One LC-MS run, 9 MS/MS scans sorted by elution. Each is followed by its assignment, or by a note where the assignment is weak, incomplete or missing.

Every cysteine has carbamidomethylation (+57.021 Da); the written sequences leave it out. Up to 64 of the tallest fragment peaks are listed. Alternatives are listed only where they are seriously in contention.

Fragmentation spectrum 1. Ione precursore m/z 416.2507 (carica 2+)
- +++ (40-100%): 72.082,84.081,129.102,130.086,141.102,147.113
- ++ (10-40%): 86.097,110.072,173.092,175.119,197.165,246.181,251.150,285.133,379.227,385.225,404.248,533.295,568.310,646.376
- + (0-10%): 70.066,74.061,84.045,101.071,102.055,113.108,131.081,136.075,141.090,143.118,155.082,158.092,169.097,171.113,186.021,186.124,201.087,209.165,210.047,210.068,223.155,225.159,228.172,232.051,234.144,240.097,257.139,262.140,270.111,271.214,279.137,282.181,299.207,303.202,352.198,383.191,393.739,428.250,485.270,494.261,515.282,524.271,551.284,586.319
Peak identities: none
Sequences that fit: unknown

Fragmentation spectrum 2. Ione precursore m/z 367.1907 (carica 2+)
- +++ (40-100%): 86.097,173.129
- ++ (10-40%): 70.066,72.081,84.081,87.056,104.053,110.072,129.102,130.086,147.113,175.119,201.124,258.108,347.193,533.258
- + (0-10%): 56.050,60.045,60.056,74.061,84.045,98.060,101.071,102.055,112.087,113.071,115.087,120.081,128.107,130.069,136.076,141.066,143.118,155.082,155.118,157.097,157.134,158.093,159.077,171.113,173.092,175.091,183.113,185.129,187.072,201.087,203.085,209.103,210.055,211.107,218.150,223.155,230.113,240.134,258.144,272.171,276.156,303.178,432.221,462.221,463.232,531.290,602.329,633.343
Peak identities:
m/z 147.113: y1 +K
m/z 276.156: y2 +E
m/z 347.193: y3 +A
m/z 462.221: y4 +D
m/z 185.129: b2 +AL
m/z 129.102: y1-H2O
m/z 130.086: y1-NH3
m/z 258.144: y2-H2O
m/z 157.134: a2
m/z 60.045: immonium S
m/z 84.045: immonium E-H2O
m/z 84.081: immonium K-NH3
m/z 86.097: immonium L/I
m/z 102.055: immonium E
Sequences that fit:
- ALSDAEK	35%

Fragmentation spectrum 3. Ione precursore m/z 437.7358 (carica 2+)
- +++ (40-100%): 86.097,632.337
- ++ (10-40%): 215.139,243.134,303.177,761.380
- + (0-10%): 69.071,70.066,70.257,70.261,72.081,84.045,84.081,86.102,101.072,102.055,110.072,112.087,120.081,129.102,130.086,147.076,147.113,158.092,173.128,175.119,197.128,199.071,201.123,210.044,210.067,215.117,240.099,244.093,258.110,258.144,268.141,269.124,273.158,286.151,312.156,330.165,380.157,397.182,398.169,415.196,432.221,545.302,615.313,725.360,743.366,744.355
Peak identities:
m/z 175.119: y1 +R
m/z 303.177: y2 +Q
m/z 432.221: y3 +E
m/z 545.302: y4 +L
m/z 273.158: y4^2
m/z 632.337: y5 +S
m/z 761.380: y6 +E
m/z 243.134: b2 +IE
m/z 330.165: b3 +S
m/z 158.092: y1-NH3
m/z 286.151: y2-NH3
m/z 415.196: y3-NH3
m/z 615.313: y5-NH3
m/z 743.366: y6-H2O
m/z 744.355: y6-NH3
m/z 312.156: b3-H2O
m/z 215.139: a2
m/z 173.128: int. SL-CO
m/z 201.123: int. SL
m/z 240.099: int. EQ-H2O
m/z 258.110: int. EQ
m/z 84.045: immonium E-H2O
m/z 86.097: immonium L/I
m/z 101.072: immonium Q
m/z 102.055: immonium E
m/z 112.087: immonium R-NH3
Sequences that fit:
- IESLEQR	75%
- LESLEQR	20%

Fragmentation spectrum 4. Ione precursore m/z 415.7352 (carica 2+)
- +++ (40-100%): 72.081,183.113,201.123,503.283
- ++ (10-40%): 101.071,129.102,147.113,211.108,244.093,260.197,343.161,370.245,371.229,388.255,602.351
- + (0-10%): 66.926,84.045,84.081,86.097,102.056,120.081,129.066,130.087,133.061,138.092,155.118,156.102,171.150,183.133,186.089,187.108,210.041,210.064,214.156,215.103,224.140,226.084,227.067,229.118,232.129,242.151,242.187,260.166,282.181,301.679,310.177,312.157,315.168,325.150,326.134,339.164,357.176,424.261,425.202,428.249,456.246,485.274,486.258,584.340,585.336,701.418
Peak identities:
m/z 147.113: y1 +K
m/z 260.197: y2 +L
m/z 388.255: y3 +Q
m/z 503.283: y4 +D
m/z 602.351: y5 +V
m/z 301.679: y5^2
m/z 701.418: y6 +V
m/z 229.118: b2 +EV
m/z 129.102: y1-H2O
m/z 130.087: y1-NH3
m/z 242.187: y2-H2O
m/z 370.245: y3-H2O
m/z 371.229: y3-NH3
m/z 485.274: y4-H2O
m/z 486.258: y4-NH3
m/z 584.340: y5-H2O
m/z 211.108: b2-H2O
m/z 310.177: b3-H2O
m/z 425.202: b4-H2O
m/z 102.056: a1
m/z 201.123: a2
m/z 187.108: int. VD-CO
m/z 214.156: int. QL-CO
m/z 215.103: int. VD
m/z 242.151: int. QL
m/z 244.093: int. DQ
m/z 343.161: int. VDQ
m/z 357.176: int. DQL
m/z 456.246: int. VDQL
m/z 72.081: immonium V
m/z 84.045: immonium E-H2O
m/z 84.081: immonium K-NH3
m/z 86.097: immonium L/I
m/z 101.071: immonium Q
Sequences that fit:
- EVVDQLK	98%
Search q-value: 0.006
Protein match: Probable arginine kinase F46H5.3 (F46H5.3, Q10454)

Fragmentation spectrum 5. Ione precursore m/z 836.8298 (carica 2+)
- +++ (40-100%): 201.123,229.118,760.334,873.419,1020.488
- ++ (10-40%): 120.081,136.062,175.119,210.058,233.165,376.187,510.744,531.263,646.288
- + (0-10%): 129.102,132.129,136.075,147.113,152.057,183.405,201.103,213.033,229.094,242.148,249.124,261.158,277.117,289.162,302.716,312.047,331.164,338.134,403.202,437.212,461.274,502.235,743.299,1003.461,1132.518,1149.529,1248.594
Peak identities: none
Sequences that fit: unidentified

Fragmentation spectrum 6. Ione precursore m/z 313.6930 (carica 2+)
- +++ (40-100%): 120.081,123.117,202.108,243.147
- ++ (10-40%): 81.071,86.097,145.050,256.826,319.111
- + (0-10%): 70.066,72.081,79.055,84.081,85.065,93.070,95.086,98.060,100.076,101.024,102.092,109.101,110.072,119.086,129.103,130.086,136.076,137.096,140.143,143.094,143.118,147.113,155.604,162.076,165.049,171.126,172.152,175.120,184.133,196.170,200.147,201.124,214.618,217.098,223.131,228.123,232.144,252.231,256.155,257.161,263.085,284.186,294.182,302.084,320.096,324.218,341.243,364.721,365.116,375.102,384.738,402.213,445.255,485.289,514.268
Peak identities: none
Sequences that fit: unidentified

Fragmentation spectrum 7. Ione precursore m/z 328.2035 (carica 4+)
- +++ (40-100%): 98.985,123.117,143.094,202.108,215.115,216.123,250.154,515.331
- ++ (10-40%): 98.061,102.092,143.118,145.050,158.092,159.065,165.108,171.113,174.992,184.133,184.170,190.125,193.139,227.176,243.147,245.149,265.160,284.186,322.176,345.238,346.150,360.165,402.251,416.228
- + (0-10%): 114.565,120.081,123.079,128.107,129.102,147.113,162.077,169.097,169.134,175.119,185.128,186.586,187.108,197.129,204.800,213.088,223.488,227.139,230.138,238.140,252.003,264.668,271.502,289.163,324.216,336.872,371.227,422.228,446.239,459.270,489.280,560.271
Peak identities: none
Sequences that fit: unassigned

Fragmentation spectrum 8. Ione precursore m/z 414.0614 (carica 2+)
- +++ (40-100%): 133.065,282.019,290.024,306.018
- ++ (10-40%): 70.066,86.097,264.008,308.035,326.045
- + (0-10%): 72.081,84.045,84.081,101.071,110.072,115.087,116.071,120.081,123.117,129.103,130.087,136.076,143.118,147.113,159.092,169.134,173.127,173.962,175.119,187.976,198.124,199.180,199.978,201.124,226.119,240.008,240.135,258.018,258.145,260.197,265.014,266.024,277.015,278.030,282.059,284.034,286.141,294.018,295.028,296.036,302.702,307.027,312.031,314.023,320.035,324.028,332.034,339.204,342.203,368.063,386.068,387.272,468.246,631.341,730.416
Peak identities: none
Sequences that fit: no peptide assigned

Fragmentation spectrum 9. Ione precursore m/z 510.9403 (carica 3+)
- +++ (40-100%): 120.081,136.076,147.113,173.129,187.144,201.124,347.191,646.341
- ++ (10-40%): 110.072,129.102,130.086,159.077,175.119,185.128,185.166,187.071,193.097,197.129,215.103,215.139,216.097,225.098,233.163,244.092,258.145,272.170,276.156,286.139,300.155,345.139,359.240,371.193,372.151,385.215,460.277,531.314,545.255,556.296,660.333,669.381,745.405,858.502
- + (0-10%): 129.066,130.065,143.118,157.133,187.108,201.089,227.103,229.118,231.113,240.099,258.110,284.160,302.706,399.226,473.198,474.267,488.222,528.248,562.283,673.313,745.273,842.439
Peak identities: none
Sequences that fit: unidentified

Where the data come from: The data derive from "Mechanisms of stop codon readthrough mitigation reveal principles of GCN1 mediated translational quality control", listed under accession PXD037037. Species in the dataset: Caenorhabditis elegans and Homo sapiens. The protease used was trypsin. Tandem mass spectra were obtained on Q Exactive HF by means of HCD fragmentation.